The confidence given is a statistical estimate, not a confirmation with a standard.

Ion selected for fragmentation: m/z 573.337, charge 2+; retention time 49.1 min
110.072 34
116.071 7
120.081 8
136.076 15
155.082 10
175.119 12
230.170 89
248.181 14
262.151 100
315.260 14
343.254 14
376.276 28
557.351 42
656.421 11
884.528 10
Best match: [+229.1629]-LVDVLDSR (confidence 99%)
Chemical formula: C47[13C]4H89N12[15N]O16
Monoisotopic mass: 1144.6655 Da
Bond coverage: 5 of 7
What each peak is:
175.119  y1
230.170  whole tag
262.151  y2
315.260  a1
343.254  b1
557.351  b3
656.421  b4
884.528  b6

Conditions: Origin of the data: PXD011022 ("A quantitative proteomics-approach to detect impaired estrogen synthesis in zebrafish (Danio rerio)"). Species: Danio rerio. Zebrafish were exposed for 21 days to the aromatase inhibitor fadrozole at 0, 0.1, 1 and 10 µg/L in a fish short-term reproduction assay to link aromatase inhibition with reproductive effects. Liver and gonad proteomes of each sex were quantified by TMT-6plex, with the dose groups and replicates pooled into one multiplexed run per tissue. Recorded for this sample: material: liver; time: 21 days exposure. The protease here was trypsin. Instrument: Q Exactive.